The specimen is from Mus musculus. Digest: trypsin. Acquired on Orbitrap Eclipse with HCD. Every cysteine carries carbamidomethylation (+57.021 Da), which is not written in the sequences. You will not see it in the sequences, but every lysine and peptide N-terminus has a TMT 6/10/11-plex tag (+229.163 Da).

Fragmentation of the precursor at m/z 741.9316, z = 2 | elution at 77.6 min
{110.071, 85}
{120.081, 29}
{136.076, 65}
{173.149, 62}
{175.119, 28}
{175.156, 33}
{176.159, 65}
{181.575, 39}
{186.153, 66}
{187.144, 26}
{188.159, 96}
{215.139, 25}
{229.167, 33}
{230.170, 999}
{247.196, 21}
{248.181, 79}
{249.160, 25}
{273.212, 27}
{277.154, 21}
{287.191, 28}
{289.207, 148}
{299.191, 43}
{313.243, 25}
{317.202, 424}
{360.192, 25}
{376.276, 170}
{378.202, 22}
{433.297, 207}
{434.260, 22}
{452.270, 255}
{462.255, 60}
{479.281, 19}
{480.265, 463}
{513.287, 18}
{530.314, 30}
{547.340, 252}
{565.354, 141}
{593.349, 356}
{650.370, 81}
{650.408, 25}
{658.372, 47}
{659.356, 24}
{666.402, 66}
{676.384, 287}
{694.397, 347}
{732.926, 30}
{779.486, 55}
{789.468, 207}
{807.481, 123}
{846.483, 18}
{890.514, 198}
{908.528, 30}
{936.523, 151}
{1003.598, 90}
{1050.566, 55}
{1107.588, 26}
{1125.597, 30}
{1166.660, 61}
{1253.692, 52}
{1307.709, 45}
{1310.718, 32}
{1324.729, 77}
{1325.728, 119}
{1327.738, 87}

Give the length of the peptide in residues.
The peptide is 9 residues long.

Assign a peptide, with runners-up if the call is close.
SYLTLENGK
ID confidence: secure, 99%

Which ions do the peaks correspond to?
y1 at 376.276, y2 at 433.297, y3 at 547.340, y4 at 676.384, y5 at 789.468, y6 at 890.514, y7 at 1003.598, y8 at 1166.660, b1 at 317.202, b2 at 480.265, b3 at 593.349, b4 at 694.397, b5 at 807.481, b6 at 936.523, b7 at 1050.566, b8 at 1107.588, y3-NH3 at 530.314, y4-H2O at 658.372, y4-NH3 at 659.356, b2-H2O at 462.255, a1 at 289.207, a2 at 452.270, a3 at 565.354, a4 at 666.402, a5 at 779.486, a6 at 908.528, precursor-H2O++ at 732.926, int. LT-CO at 187.144, int. LT at 215.139, int. YL-CO at 249.160, int. YL at 277.154, int. YLT-H2O at 360.192, int. YLT at 378.202, imm(Y) at 136.076, tag ion at 230.170

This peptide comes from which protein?
Gamma-aminobutyric acid type B receptor subunit 1 (Gabbr1, Q9WV18), residues 102 to 110.

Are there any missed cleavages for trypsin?
Count: 0.

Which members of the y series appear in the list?
y1, y2, y3, y4, y5, y6, y7 and y8.

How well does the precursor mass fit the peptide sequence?
Using the theoretical m/z of 741.9320, one obtains an error of -0.6 ppm.